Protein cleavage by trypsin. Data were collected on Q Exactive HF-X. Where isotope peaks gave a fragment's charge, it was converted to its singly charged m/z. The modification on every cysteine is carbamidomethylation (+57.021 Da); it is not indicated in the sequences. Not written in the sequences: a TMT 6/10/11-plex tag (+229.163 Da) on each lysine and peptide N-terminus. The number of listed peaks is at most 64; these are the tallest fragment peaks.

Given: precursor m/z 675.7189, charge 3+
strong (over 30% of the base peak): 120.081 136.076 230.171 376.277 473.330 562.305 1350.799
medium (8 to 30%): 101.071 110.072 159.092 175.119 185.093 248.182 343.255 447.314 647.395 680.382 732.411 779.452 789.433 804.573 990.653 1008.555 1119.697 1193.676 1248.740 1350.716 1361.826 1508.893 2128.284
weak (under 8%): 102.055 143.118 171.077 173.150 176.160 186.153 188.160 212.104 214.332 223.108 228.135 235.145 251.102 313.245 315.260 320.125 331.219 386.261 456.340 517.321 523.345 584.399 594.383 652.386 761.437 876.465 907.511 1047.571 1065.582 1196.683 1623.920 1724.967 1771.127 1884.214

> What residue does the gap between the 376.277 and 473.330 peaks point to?
The difference is 97.053, which corresponds to proline (P), residue mass 97.053.

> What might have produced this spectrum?
ISSYVQTGISTWPK [99%]

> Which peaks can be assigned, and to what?
230.171 = cleaved tag; 473.330 = y2; 136.076 = Imm-Y; 376.277 = y1; 680.382 = b4; 159.092 = Imm-W; 779.452 = b5; 343.255 = b1; 789.433 = y12-18^2; 1008.555 = b7; 101.071 = Imm-Q; 907.511 = b6; 517.321 = b3; 315.260 = a1; 652.386 = a4; 1065.582 = b8; 761.437 = b5-18; 1047.571 = b8-18